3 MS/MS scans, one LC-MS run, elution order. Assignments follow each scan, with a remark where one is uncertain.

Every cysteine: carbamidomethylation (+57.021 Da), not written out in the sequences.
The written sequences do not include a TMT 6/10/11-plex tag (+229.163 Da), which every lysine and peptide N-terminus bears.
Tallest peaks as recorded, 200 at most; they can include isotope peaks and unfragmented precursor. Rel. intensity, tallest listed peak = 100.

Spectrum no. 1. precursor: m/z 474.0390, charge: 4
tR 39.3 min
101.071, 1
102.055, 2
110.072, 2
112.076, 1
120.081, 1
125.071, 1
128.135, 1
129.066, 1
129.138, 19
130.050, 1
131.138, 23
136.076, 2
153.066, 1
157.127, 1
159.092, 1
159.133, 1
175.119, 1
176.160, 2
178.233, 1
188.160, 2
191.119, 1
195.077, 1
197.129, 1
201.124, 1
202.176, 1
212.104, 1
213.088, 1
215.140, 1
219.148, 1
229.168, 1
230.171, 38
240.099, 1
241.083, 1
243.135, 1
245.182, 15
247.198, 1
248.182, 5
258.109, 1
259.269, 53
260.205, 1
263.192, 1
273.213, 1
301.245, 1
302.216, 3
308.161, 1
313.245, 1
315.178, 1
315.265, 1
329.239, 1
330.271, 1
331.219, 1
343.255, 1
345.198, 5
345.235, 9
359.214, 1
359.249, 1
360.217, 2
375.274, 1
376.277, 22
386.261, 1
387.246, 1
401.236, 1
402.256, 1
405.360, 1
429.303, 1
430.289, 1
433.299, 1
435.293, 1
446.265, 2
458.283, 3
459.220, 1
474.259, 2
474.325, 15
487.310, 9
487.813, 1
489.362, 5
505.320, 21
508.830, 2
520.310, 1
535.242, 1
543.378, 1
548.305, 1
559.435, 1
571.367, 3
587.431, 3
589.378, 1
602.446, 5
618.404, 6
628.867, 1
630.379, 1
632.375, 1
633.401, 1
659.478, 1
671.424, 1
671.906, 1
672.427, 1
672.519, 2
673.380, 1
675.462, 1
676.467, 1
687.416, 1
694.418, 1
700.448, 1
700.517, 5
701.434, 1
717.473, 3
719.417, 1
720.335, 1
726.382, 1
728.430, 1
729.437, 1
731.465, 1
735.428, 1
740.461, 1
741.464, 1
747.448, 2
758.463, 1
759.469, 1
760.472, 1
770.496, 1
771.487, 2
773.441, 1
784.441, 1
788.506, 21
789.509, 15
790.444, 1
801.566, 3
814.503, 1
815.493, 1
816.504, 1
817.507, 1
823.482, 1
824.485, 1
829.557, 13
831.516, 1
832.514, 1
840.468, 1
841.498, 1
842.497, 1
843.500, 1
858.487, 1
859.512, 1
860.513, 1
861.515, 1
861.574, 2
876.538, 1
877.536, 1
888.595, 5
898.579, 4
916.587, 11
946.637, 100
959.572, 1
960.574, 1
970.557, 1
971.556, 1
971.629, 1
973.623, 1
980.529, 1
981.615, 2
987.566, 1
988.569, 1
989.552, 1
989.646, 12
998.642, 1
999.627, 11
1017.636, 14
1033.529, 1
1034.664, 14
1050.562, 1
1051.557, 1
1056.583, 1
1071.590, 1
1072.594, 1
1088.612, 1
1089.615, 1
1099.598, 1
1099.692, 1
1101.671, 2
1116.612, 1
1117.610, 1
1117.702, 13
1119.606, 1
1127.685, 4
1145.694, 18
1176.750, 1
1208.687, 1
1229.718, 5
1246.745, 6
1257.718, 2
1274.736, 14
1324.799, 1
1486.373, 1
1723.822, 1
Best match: KIESTQELEK with an M+1 precursor - 99%
Peaks accounted for:
- 101.071: Imm-Q
- 102.055: Imm-E
- 128.135: tag reporter
- 129.138: tag reporter
- 131.138: tag reporter
- 230.171: cleaved tag
- 359.249: y1-NH3
- 376.277: y1
- 487.310: y2-H2O
- 505.320: y2
- 559.435: a1
- 587.431: b1
- 618.404: y3
- 628.867: b7-H2O++
- 672.519: a2
- 694.418: b8++
- 700.517: b2
- 729.437: y4-H2O
- 747.448: y4
- 801.566: a3
- 829.557: b3
- 858.487: y5-NH3
- 888.595: a4
- 898.579: b4-H2O
- 916.587: b4
- 989.646: a5
- 999.627: b5-H2O
- 1017.636: b5
- 1117.702: a6
- 1127.685: b6-H2O
- 1145.694: b6
- 1246.745: a7
- 1257.718: b7-NH3
- 1274.736: b7

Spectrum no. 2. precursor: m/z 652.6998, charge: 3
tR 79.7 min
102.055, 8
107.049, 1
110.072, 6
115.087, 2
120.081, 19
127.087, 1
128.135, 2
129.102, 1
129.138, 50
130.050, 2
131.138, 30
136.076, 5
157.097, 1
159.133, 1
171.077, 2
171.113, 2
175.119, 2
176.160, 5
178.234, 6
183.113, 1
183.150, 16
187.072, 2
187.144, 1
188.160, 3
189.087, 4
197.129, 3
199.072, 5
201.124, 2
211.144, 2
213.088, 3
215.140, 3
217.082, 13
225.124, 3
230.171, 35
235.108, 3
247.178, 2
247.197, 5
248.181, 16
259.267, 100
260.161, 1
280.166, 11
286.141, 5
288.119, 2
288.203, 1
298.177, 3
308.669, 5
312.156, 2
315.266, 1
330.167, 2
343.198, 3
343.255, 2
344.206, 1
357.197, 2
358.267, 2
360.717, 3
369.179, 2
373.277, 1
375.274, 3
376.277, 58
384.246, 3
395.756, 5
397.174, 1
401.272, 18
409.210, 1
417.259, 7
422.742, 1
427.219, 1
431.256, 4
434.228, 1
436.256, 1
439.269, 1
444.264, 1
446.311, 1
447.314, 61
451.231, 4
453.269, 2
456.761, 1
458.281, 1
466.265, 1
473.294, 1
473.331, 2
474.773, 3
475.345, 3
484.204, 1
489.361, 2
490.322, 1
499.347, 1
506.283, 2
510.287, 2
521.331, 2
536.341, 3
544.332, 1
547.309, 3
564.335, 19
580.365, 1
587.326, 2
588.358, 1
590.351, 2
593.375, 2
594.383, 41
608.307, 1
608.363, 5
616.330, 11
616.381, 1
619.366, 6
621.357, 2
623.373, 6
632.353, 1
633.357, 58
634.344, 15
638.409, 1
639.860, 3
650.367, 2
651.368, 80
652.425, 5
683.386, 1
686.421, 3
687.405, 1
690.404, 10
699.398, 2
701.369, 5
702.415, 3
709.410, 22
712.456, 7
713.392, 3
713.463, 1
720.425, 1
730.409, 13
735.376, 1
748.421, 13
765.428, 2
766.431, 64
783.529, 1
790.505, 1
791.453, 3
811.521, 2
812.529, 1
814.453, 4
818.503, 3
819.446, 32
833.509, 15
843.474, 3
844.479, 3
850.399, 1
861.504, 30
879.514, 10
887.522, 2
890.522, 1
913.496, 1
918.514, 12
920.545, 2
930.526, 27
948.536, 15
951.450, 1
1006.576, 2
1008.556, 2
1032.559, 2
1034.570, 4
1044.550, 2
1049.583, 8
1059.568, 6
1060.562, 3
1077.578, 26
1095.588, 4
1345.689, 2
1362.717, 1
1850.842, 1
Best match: unidentified

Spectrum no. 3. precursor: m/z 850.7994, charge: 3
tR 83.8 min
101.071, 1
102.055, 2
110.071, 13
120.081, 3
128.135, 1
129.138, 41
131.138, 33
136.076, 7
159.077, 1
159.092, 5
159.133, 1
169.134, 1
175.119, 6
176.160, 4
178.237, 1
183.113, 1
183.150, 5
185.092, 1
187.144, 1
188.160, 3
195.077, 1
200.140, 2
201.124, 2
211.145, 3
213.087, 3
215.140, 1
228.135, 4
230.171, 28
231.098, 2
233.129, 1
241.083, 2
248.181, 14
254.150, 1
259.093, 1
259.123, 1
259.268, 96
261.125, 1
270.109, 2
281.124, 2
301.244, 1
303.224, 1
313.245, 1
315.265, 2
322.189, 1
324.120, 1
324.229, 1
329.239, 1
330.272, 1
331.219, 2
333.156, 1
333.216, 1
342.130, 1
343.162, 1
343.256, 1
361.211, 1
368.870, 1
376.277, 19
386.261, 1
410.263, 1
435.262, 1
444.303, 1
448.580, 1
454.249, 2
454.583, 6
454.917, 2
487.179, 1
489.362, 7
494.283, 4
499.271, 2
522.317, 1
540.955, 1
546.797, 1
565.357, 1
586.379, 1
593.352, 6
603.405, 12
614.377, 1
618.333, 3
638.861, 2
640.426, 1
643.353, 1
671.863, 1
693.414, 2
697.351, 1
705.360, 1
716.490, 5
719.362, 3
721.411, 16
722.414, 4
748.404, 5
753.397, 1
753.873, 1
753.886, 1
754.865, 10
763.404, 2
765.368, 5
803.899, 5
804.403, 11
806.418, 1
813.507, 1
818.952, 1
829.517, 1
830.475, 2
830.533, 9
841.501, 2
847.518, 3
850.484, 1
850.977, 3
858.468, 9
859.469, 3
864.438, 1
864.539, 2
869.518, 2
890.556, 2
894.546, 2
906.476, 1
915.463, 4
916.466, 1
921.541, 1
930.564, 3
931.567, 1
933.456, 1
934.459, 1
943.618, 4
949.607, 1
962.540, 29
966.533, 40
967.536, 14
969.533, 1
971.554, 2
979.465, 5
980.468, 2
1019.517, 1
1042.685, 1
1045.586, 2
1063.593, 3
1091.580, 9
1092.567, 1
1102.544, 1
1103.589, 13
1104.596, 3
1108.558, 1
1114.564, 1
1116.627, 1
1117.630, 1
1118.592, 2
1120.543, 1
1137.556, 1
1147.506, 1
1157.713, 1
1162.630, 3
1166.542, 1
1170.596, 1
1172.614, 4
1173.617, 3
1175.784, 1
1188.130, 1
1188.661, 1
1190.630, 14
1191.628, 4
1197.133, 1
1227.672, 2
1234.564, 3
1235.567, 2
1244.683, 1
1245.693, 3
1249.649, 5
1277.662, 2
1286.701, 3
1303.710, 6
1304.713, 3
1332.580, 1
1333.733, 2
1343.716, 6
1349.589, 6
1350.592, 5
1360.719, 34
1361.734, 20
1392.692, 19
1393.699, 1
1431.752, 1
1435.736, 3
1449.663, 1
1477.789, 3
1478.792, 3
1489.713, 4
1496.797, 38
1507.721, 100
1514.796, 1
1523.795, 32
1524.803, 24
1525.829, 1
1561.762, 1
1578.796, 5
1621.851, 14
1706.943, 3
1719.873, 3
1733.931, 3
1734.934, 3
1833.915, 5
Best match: MKEDEWDDVININLK with an M+1 precursor - 99%
Peaks accounted for:
- 102.055: Imm-E
- 128.135: tag reporter
- 129.138: tag reporter
- 131.138: tag reporter
- 159.092: Imm-W
- 230.171: cleaved tag
- 333.216: a1
- 361.211: b1
- 376.277: y1
- 489.362: y2
- 586.379: y3-NH3
- 603.405: y3
- 716.490: y4
- 803.899: b9++
- 804.403: b9++ M+1
- 813.507: y5-NH3
- 830.533: y5
- 847.518: b3
- 943.618: y6
- 962.540: b4
- 1042.685: y7
- 1063.593: a5
- 1091.580: b5
- 1157.713: y8
- 1277.662: b6
- 1392.692: b7
- 1393.699: b7 M+1
- 1489.713: b8-H2O
- 1507.721: b8
- 1719.873: b10
- 1833.915: b11

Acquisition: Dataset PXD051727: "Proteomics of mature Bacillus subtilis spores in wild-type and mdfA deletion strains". The sample originates from Bacillus subtilis PY79. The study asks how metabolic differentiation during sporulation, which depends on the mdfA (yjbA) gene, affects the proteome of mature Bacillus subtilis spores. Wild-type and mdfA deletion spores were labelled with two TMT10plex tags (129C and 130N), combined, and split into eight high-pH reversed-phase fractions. The sample: strain: PY79; material: mature spores; extract: high pH reversed-phase peptide fraction; fraction: 4. The peptides come from proteins digested with trypsin. These spectra were measured on Orbitrap Fusion.